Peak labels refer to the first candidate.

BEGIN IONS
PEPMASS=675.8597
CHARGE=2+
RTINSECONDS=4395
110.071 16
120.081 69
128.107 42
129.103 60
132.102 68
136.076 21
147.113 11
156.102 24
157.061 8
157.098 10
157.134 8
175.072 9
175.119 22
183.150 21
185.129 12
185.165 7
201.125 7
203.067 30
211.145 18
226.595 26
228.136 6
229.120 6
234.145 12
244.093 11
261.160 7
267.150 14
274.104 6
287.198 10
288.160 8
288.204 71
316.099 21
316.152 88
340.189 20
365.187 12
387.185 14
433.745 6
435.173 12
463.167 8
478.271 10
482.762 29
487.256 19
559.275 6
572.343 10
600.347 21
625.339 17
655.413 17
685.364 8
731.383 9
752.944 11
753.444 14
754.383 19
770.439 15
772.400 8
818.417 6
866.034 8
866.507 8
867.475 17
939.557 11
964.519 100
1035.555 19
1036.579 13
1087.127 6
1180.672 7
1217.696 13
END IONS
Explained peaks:
mz,ion
147.113,y1
234.145,y2
365.187,y3
478.271,y4
625.339,y5
754.383,y6
867.475,y7
964.519,y8
482.762,y8++
1035.555,y9
203.067,b2
316.152,b3
387.185,b4
129.103,y1-H2O
175.072,a2
288.160,a3
340.189,int(PLE)
487.256,int(PLEF)
731.383,int(PLEFLM)
120.081,imm. F
Best candidate: SDLAPLEFLMSK
P(correct): 99%
Mods: none | Bond coverage: 10 of 11 | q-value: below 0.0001 | Residues whose order the peaks leave open: S1-D2

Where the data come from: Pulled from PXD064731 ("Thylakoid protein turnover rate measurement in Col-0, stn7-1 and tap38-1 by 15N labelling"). Source organism: Arabidopsis thaliana. Sample conditions: strain: Col-0; genotype: wild type; treatment: 15N metabolic labelling. Protease used: trypsin. Recorded with HCD fragmentation (instrument: Orbitrap Exploris 240).